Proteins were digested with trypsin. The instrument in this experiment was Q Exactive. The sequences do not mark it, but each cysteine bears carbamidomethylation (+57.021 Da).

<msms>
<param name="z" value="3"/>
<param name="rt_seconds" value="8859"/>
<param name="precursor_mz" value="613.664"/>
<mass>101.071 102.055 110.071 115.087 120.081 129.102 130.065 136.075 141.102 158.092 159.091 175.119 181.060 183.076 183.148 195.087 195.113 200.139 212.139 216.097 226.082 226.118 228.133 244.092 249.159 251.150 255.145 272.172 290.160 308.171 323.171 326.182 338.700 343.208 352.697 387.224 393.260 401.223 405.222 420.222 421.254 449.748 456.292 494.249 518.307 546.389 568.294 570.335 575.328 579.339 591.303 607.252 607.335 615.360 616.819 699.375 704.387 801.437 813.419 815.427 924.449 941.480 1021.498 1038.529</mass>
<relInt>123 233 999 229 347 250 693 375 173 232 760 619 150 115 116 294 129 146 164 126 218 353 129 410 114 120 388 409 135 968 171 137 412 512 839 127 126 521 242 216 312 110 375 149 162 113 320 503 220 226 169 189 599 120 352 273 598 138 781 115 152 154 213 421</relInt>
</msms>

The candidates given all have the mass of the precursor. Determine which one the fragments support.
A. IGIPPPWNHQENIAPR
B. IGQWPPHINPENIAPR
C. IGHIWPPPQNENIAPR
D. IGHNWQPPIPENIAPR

C
Match counts for b and y ions: 6 for A, 6 for B, 19 for C and 7 for D.

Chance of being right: 90%
Matched peaks: imm(H) (110.071), b3 (308.171), b6++ (352.697), y7 (813.419), imm(W) (159.091), y1 (175.119), b5 (607.335), b6 (704.387), b7++ (401.223), y3 (343.208), y5 (570.335), y9 (1038.529), internal NE (244.092), y2 (272.172), y2-NH3 (255.145), y4 (456.292), internal PQ (226.118), y11++ (616.819), y10++ (568.294), b4 (421.254), internal GH (195.087), y6 (699.375), imm(E) (102.055), y1-NH3 (158.092), a5 (579.339), internal NE-H2O (226.082), internal PPPQ (420.222), y9-NH3 (1021.498), internal PPQ (323.171), y8 (941.480), y8-NH3 (924.449), internal GHIW (494.249), internal NI-CO (200.139), b7 (801.437), y3-NH3 (326.182), b3-H2O (290.160), internal NI (228.133), internal PP (195.113), a4 (393.260), internal NE-CO (216.097), imm(Q) (101.071), internal HI (251.150), b8++ (449.748)